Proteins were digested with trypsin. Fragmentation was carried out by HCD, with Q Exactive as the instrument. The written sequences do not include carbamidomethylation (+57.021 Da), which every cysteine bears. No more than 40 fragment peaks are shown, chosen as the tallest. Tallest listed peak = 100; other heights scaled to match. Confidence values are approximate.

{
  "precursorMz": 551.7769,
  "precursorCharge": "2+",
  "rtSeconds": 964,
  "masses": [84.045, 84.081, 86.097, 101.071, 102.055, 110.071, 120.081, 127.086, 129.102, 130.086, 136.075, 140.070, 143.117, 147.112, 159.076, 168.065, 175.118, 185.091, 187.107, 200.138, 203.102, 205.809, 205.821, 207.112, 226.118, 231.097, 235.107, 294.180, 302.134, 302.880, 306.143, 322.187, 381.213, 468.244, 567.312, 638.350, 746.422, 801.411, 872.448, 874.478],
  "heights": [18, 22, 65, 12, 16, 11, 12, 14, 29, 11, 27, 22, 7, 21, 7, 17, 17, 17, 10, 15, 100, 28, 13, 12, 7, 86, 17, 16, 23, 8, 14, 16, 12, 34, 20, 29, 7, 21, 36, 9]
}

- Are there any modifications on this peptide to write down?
  None to report.

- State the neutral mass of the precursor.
  The value is 1101.539 Da, the product of (m/z − 1.00728) and 2.

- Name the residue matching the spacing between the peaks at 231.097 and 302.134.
  Gap of 71.037 observed, consistent with residue mass 71.037 for alanine (A).

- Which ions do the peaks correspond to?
  147.11 (y1 +K); 294.18 (y2 +F); 381.21 (y3 +S); 468.24 (y4 +S); 567.31 (y5 +V); 638.35 (y6 +A); 801.41 (y7 +Y); 872.45 (y8 +A); 231.10 (b2 +TE); 302.13 (b3 +A); 129.10 (y1-H2O); 130.09 (y1-NH3); 203.10 (a2); 187.11 (VS internal); 207.11 (AY-CO internal); 235.11 (AY internal); 306.14 (AYA internal); 84.05 (immonium E-H2O); 84.08 (immonium K-NH3); 102.06 (immonium E); 120.08 (immonium F); 136.08 (immonium Y)

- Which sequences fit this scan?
  TEAYAVSSFK
P(correct): 90%